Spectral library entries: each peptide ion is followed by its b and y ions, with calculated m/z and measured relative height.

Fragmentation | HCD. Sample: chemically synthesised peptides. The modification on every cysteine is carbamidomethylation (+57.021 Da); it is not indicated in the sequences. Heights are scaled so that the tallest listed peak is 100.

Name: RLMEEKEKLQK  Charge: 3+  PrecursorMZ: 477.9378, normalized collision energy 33
147.113 68 y1
270.192 24 b2
275.171 19 y2
387.248 11 y6++
388.255 29 y3
401.233 36 b3
451.769 6 y7++
458.731 23 b7++
516.350 26 y4
522.779 27 b8++
530.276 100 b4
579.321 38 b9++
638.352 8 y10++
643.350 38 b10++
645.393 51 y5
659.318 71 b5
773.488 20 y6
787.413 29 b6
902.531 7 y7
916.456 18 b7
1044.551 9 b8

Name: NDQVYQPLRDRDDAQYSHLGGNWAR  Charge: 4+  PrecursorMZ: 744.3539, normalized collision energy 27
175.119 6 y1
230.077 5 b2
246.156 1 y2
358.136 8 b3
387.206 6 y7++
432.235 1 y3
455.736 18 y8++
457.204 4 b4
499.252 5 y9++
546.278 2 y4
580.783 3 y10++
582.608 8 y15+++
603.300 11 y5
605.619 2 b15+++
620.267 1 b5
660.321 100 y6
680.331 13 y12++
688.984 2 b17+++
693.350 1 b11++
734.670 57 b18+++
737.845 4 y13++
750.863 4 b12++
772.365 31 b19+++
773.405 58 y7
785.716 2 y20+++
791.372 8 b20+++
808.377 11 b13++
840.071 8 y21+++
843.895 2 b14++
848.393 4 b22+++
873.093 6 y22+++
907.924 8 b15++
910.464 10 y8
915.780 6 y23+++
934.099 2 b24+++
954.122 4 y24+++
958.463 3 b8
989.456 10 b16++
997.496 3 y9
1032.972 30 b17++
1101.502 12 b18++
1229.591 3 b10

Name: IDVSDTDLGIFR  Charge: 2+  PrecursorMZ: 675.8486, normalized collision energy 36
175.119 25 y1
229.118 67 b2
322.187 16 y2
328.187 6 b3
435.271 3 y3
492.293 29 y4
605.377 73 y5
720.404 22 y6
821.452 57 y7
936.479 40 y8
1023.511 100 y9
1122.579 32 y10
1237.606 28 y11

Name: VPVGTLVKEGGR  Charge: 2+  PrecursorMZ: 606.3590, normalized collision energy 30
175.119 3 y1
197.128 19 b2
289.162 5 y3
296.197 3 b3
353.218 3 b4
418.204 5 y4
454.266 1 b5
458.764 14 y9++
508.298 9 y10++
546.299 10 y5
556.825 100 y11++
567.350 5 b6
645.368 12 y6
666.419 1 b7
758.452 9 y7
859.500 6 y8
916.521 29 y9
923.556 1 b9
1015.589 21 y10
1112.642 4 y11

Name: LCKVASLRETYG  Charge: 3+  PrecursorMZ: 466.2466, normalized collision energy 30
239.103 26 y2
274.122 59 b2
501.285 20 b4
529.295 18 b9++
562.309 12 y10++
579.819 100 b10++
625.294 11 y5
642.324 17 y11++
659.354 17 b6
995.516 14 y9

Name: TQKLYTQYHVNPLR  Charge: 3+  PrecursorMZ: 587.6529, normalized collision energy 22
175.119 6 y1
230.114 41 b2
358.208 6 b3
368.217 7 y6++
385.256 4 y3
449.748 3 y7++
471.293 10 b4
499.299 12 y4
513.766 3 b8++
513.778 3 y8++
564.301 13 y9++
598.367 16 y5
631.830 8 b10++
634.356 2 b5
645.833 39 y10++
688.852 2 b11++
702.375 61 y11++
735.426 8 y6
766.423 100 y12++
793.920 4 b13++
863.462 2 b7
898.489 3 y7
1026.526 3 b8
1026.548 3 y8

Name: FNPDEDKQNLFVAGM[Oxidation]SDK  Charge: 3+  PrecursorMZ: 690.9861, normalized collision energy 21
147.113 1 y1
175.090 1 y3++
262.119 44 b2
362.171 1 y7++
435.705 3 y8++
474.198 1 b4
544.736 4 b9++
549.268 1 y10++
553.229 10 y5
601.278 9 b10++
624.266 18 y6
674.812 7 b11++
677.345 3 y12++
718.268 1 b6
723.334 18 y7
724.346 10 b12++
734.859 2 y13++
759.865 2 b13++
799.380 2 y14++
856.893 1 y15++
870.403 15 y8
905.409 100 b16++
905.420 100 y16++
962.441 2 y17++
1201.548 2 b10

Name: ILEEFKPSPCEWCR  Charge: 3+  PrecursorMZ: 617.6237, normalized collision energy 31
168.078 1 y2++
175.119 5 y1
227.175 20 b2
261.118 1 y3++
335.150 3 y2
356.218 1 b3
454.181 11 y6++
485.261 1 b4
497.697 1 y7++
521.229 7 y3
546.224 9 y8++
610.271 15 y9++
650.271 5 y4
683.805 8 y10++
748.326 8 y11++
810.302 4 y5
812.848 38 y12++
869.390 19 y13++
907.355 13 y6
944.509 1 b8
994.387 6 y7
1091.440 100 y8
1219.535 4 y9
1366.603 1 y10

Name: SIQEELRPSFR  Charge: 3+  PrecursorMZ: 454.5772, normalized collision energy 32
175.119 8 y1
201.123 9 b2
322.187 1 y2
329.182 1 b3
331.690 2 y5++
388.232 14 y6++
409.219 1 y3
452.754 8 y7++
506.272 11 y4
517.275 22 y8++
581.304 100 y9++
594.306 1 b10++
637.846 3 y10++

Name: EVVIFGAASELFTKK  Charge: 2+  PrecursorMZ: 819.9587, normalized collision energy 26
147.113 6 y1
229.118 37 b2
275.208 5 y2
328.187 90 b3
376.255 9 y3
441.271 43 b4
523.324 9 y4
526.293 1 y10++
588.339 14 b5
599.827 20 y11++
636.408 6 y5
645.361 6 b6
656.369 47 y12++
705.903 61 y13++
716.398 9 b7
755.437 4 y14++
765.451 6 y6
787.435 7 b8
852.483 22 y7
874.467 3 b9
923.520 28 y8
994.557 19 y9
1003.509 2 b10
1051.578 100 y10
1116.594 3 b11
1198.647 98 y11
1263.662 3 b12
1311.731 29 y12
1410.799 7 y13